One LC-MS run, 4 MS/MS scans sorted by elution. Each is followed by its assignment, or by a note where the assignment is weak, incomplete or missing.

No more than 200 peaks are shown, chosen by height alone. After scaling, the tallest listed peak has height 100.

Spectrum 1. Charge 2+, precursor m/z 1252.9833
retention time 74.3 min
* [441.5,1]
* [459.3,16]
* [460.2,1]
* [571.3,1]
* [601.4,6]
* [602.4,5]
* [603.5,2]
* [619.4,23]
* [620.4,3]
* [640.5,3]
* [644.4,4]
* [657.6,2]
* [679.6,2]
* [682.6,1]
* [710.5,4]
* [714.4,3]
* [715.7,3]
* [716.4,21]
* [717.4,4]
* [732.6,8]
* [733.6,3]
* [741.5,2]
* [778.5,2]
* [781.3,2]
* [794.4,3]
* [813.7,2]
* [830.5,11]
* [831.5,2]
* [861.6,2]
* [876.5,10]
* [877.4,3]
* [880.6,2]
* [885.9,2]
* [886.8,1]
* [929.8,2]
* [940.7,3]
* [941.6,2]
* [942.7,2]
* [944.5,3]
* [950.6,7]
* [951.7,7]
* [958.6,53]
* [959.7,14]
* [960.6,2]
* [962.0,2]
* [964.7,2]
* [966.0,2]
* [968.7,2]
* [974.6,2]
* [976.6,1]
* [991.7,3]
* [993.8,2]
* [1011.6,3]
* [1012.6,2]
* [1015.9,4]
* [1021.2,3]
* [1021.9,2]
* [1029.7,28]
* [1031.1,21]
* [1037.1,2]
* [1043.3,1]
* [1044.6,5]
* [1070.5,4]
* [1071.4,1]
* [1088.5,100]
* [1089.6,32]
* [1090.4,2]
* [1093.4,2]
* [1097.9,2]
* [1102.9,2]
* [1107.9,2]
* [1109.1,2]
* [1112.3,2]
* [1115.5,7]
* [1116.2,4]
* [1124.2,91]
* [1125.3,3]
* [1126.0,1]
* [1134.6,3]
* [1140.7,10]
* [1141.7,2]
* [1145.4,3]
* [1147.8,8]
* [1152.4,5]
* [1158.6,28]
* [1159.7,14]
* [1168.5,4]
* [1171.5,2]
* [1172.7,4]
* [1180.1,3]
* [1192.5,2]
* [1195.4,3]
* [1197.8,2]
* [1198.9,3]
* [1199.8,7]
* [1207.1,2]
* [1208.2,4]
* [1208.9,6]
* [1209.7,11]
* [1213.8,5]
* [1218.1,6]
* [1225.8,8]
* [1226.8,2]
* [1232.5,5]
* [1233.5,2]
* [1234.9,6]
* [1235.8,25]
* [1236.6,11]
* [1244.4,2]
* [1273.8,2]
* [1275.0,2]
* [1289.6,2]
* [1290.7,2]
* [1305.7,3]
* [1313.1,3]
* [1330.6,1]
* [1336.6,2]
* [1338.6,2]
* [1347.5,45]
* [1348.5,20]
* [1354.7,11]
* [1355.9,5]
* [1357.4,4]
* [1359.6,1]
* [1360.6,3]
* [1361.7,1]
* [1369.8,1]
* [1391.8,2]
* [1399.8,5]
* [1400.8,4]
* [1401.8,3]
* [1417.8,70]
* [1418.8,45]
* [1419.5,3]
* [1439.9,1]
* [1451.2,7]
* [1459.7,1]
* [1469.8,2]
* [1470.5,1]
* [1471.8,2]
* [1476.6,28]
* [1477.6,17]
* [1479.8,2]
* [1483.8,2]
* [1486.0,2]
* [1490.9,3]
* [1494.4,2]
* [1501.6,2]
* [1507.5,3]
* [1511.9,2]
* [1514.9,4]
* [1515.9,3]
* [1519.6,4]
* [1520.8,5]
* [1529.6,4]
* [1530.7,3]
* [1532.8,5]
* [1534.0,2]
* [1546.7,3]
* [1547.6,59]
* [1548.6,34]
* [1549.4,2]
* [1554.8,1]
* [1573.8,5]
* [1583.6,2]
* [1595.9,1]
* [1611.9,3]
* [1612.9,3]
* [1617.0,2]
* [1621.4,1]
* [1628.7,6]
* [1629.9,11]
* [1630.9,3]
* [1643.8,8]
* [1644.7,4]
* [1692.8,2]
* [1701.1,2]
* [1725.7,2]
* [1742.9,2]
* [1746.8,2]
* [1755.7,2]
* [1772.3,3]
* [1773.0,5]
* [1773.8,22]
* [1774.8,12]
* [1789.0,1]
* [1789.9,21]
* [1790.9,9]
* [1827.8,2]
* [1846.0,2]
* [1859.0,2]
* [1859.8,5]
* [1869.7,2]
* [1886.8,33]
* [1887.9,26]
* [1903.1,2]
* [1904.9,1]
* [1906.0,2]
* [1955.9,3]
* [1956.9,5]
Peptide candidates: {"C[+39.9949]DGERDC[+57.0215]PDGSDEAPEIC[+57.0215]PQSK": 0.70}
Explained peaks:
m/z 459.3: y4
m/z 619.4: y5
m/z 732.6: y6
m/z 958.6: y8
m/z 1029.7: y9
m/z 1158.6: y10
m/z 1273.8: y11
m/z 1417.8: y13
m/z 1532.8: y14
m/z 1629.9: y15
m/z 1789.9: y16
m/z 1031.1: y18 2+
m/z 1124.2: y20 2+
m/z 716.4: b6
m/z 876.5: b7
m/z 1088.5: b9
m/z 1145.4: b10
m/z 1232.5: b11
m/z 1347.5: b12
m/z 1476.6: b13
m/z 1547.6: b14
m/z 1773.8: b16
m/z 1886.8: b17
m/z 1011.6: y9-H2O
m/z 1140.7: y10-H2O
m/z 1399.8: y13-H2O
m/z 1611.9: y15-H2O
m/z 1612.9: y15-NH3
m/z 1070.5: b9-H2O
m/z 1529.6: b14-H2O
m/z 1869.7: b17-NH3
m/z 1519.6: a14
m/z 460.2: y4 iso1
m/z 620.4: y5 iso1
m/z 717.4: b6 iso1
m/z 733.6: y6 iso1
m/z 877.4: b7 iso1
m/z 959.7: y8 iso1
m/z 1089.6: b9 iso1
m/z 1159.7: y10 iso1
m/z 1233.5: b11 iso1
m/z 1348.5: b12 iso1
m/z 1418.8: y13 iso1
m/z 1477.6: b13 iso1
m/z 1534.0: y14 iso1
m/z 1548.6: b14 iso1
m/z 1630.9: y15 iso1
m/z 1774.8: b16 iso1
m/z 1790.9: y16 iso1
m/z 1887.9: b17 iso1

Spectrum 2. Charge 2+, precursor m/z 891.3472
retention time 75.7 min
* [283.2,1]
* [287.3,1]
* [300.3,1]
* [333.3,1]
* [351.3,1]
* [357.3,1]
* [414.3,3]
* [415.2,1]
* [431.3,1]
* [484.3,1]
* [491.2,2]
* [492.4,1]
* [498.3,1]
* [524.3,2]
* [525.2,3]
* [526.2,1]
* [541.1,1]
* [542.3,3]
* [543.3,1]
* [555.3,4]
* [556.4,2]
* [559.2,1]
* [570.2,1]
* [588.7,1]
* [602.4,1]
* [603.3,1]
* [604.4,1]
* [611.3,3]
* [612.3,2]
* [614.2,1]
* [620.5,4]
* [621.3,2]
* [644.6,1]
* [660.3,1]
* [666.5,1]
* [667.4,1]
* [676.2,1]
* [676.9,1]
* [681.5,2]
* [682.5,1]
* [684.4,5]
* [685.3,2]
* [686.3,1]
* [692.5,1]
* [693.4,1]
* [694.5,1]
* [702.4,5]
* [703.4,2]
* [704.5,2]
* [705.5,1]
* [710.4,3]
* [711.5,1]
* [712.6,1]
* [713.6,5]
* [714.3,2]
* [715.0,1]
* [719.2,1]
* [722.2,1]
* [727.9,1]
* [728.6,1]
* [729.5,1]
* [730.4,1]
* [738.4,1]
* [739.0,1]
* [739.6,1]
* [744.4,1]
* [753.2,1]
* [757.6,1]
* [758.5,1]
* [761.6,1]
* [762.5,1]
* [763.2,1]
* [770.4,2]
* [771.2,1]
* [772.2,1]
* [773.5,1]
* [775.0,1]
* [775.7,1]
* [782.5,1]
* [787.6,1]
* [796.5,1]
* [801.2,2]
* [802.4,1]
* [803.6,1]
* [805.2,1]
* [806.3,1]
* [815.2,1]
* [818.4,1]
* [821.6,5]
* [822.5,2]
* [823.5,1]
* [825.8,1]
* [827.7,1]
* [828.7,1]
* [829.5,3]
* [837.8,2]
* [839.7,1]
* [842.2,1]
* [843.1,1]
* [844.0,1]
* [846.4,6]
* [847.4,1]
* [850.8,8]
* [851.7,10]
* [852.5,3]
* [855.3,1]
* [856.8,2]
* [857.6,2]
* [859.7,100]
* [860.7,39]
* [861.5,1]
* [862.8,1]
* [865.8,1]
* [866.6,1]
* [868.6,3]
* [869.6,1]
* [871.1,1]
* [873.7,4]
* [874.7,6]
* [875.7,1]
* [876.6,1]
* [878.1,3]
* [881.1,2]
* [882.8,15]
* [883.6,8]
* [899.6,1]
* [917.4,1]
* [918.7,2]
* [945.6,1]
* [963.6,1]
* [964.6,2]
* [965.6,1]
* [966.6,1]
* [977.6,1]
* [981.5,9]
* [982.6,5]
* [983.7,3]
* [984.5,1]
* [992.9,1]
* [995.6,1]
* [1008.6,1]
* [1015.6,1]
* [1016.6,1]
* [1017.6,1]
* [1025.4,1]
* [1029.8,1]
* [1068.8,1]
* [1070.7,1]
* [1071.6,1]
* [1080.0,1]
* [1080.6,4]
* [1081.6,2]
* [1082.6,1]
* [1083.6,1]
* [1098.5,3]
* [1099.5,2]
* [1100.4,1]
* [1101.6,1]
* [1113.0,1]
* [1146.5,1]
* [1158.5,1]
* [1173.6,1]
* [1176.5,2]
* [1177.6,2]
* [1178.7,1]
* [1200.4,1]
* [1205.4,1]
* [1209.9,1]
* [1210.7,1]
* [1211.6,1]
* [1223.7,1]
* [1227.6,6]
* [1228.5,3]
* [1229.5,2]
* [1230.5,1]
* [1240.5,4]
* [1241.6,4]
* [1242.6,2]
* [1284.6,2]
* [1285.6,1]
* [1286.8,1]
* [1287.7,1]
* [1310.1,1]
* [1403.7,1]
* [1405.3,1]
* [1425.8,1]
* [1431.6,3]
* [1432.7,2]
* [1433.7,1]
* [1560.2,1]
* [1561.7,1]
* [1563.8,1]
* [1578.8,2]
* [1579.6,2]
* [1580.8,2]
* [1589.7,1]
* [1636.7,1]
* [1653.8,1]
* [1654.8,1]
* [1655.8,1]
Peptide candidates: {"C[+39.9949]VNGQC[+57.0215]VC[+57.0215]HEGFM[+15.9949]GK": 0.70}
Explained peaks:
m/z 555.3: y5
m/z 821.6: y7
m/z 981.5: y8
m/z 491.2: y8 2+
m/z 1080.6: y9
m/z 1240.5: y10
m/z 713.6: y12 2+
m/z 414.3: b4
m/z 542.3: b5
m/z 702.4: b6
m/z 1098.5: b9
m/z 1227.6: b10
m/z 1284.6: b11
m/z 1431.6: b12
m/z 1578.8: b13
m/z 524.3: b5-H2O
m/z 525.2: b5-NH3
m/z 882.8: p-H2O 2+
m/z 415.2: b4 iso1
m/z 526.2: b5-NH3 iso1
m/z 543.3: b5 iso1
m/z 556.4: y5 iso1
m/z 703.4: b6 iso1
m/z 822.5: y7 iso1
m/z 982.6: y8 iso1
m/z 1081.6: y9 iso1
m/z 1099.5: b9 iso1
m/z 1228.5: b10 iso1
m/z 1241.6: y10 iso1
m/z 1285.6: b11 iso1
m/z 1432.7: b12 iso1
m/z 1579.6: b13 iso1

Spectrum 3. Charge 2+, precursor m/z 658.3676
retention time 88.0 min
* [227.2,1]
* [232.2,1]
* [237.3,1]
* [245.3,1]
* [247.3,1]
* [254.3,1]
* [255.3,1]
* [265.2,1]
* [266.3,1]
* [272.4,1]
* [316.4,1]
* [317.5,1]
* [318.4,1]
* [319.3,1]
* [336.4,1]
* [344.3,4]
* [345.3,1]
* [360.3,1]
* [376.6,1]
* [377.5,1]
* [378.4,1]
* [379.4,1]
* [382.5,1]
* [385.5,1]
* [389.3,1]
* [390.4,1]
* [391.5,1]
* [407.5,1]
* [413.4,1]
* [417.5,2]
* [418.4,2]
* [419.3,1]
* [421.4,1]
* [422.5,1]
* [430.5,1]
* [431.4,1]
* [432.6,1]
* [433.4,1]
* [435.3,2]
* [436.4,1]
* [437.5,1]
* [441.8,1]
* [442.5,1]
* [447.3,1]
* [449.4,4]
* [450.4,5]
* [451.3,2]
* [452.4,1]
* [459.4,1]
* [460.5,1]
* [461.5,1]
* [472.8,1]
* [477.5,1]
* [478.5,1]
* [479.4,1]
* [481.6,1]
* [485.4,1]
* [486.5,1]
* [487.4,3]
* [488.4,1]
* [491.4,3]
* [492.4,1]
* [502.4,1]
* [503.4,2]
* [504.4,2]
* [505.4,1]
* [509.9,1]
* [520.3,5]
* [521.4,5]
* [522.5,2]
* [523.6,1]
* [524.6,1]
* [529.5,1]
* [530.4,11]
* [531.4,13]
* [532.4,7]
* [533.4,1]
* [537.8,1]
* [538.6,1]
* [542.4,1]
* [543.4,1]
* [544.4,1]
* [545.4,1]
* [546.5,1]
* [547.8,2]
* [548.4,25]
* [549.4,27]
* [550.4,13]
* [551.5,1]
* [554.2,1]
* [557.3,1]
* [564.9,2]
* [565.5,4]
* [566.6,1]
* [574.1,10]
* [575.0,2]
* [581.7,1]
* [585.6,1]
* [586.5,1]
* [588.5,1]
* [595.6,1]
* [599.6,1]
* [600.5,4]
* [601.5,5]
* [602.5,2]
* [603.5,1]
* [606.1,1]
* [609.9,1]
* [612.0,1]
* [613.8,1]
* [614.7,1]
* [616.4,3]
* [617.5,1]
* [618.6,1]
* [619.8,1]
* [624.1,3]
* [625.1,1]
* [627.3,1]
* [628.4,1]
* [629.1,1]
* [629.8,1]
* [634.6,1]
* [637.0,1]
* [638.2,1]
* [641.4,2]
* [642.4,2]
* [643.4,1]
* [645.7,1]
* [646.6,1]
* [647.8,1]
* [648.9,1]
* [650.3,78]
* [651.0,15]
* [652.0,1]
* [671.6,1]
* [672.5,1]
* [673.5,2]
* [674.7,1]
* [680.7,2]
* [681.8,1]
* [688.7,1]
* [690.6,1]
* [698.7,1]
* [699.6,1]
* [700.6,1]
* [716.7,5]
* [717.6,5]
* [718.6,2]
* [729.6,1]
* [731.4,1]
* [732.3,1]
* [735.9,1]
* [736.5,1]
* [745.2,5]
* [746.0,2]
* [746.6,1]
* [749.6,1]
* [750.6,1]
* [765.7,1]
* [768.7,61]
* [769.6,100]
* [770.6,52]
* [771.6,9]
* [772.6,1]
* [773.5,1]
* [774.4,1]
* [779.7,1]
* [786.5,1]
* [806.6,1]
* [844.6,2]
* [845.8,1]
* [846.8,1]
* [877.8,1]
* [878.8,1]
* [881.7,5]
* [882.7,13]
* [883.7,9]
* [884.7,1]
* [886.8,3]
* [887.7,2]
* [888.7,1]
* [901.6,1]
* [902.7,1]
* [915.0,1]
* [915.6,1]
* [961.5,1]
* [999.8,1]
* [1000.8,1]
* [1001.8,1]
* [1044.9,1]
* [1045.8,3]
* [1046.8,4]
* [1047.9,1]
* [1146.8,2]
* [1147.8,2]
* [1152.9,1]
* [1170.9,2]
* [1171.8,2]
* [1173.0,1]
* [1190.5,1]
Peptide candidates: {"VATYLPAPE[+57.0215]GLK": 0.45}
Explained peaks:
m/z 503.4: y4
m/z 600.5: y5
m/z 768.7: y7
m/z 881.7: y8
m/z 548.4: b5
m/z 716.7: b7
m/z 417.5: b4-H2O
m/z 530.4: b5-H2O
m/z 531.4: b5-NH3

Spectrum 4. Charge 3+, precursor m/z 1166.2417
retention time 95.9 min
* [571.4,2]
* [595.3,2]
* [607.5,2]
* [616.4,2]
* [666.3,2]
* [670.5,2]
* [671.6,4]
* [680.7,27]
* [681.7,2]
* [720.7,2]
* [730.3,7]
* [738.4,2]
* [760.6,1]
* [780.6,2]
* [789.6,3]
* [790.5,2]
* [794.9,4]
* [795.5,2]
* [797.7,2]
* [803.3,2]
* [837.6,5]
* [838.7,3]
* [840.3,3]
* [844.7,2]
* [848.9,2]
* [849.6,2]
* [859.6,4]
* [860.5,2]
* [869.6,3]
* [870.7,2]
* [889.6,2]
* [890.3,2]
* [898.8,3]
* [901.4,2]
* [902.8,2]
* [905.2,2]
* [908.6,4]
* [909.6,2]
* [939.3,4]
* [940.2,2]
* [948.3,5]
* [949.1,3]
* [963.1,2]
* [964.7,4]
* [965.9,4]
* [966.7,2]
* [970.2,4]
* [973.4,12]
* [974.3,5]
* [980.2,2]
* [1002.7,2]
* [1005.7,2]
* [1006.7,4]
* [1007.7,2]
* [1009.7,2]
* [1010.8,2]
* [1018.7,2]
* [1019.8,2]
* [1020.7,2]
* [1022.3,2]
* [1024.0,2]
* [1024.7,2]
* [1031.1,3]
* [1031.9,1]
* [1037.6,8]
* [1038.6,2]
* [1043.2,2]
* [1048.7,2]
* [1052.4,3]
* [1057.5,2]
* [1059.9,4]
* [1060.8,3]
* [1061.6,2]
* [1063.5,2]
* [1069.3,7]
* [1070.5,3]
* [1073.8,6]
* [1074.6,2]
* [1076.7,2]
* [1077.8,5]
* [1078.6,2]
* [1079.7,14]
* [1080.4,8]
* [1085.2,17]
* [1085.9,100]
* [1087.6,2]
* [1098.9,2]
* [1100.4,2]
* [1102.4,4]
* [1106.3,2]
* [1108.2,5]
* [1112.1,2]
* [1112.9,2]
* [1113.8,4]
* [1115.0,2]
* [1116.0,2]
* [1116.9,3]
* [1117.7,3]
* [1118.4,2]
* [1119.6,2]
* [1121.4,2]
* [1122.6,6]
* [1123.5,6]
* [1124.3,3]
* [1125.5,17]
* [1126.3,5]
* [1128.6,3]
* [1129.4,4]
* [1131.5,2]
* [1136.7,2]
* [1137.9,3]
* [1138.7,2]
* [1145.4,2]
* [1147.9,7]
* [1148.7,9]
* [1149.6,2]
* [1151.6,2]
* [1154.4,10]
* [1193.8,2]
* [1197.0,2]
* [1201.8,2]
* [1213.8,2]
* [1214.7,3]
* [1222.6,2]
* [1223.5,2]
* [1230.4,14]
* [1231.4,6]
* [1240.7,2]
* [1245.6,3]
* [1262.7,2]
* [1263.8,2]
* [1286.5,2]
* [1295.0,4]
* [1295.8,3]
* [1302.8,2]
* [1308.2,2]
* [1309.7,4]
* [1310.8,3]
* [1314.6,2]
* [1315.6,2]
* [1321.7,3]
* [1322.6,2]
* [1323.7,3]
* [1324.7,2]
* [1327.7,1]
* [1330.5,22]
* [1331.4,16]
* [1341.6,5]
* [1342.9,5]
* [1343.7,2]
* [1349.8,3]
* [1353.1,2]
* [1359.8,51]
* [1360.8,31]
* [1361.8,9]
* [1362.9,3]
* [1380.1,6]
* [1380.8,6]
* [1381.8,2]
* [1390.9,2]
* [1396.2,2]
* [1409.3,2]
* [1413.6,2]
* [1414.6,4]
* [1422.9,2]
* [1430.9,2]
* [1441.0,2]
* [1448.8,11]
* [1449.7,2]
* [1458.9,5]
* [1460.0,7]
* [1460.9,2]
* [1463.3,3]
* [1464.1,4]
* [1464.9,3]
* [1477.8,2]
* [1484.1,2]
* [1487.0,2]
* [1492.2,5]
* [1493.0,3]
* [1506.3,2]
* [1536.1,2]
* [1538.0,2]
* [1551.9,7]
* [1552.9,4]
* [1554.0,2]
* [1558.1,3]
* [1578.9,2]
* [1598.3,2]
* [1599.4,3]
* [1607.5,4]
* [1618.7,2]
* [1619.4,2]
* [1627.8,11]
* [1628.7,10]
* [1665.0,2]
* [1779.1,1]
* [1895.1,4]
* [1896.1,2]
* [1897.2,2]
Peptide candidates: {"IEPSSSHVAEGQTLDLN[+0.9840]C[+57.0215]VVPGQAHAQVTWHK": 0.85, "IEPSSSHVAEGQTLDLNC[+57.0215]VVPGQAHAQ[+0.9840]VTWHK": 0.05, "IEPSSSHVAEGQTLDLNC[+57.0215]VVPGQ[+0.9840]AHAQVTWHK": 0.05}
Localization is not certain.
Precursor mass error: +5.5 ppm
Matched intensity: 39%
Backbone bonds with an ion: 14 of 31
Species: Homo sapiens
Order taken from the database: I1-E2, P3-S6, A9-E10, G11-Q12, L14-D15, L16-V19, P21-Q23, A26-Q27, V28-K32
Explained peaks for the leading candidate:
m/z 670.5: y5
m/z 869.6: y7
m/z 1006.7: y8
m/z 1077.8: y9
m/z 1359.8: y12
m/z 680.7: y12 2+
m/z 1458.9: y13
m/z 973.4: y17 2+
m/z 1230.4: y22 2+
m/z 1330.5: y24 2+
m/z 1448.8: y26 2+
m/z 1627.8: y30 2+
m/z 1085.9: y30 3+
m/z 738.4: b7
m/z 837.6: b8
m/z 1037.6: b10
m/z 1222.6: b12
m/z 1323.7: b13
m/z 1551.9: b15
m/z 838.7: b8 iso1
m/z 870.7: y7 iso1
m/z 1007.7: y8 iso1
m/z 1038.6: b10 iso1
m/z 1078.6: y9 iso1
m/z 1223.5: b12 iso1
m/z 1324.7: b13 iso1
m/z 1360.8: y12 iso1
m/z 1552.9: b15 iso1

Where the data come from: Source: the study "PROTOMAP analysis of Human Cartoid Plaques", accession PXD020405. In terms of species, the sample is from Homo sapiens. Sample conditions: material: carotid atherosclerotic plaque tissue; clinical group: carotid atherosclerosis; method: SDS-PAGE in-gel tryptic digest, label-free LC-MS/MS; fraction: gel band 1. For digestion, trypsin was used. Fragment ions were generated by CID. Fragments were measured at unit resolution, so match them within 0.5 m/z.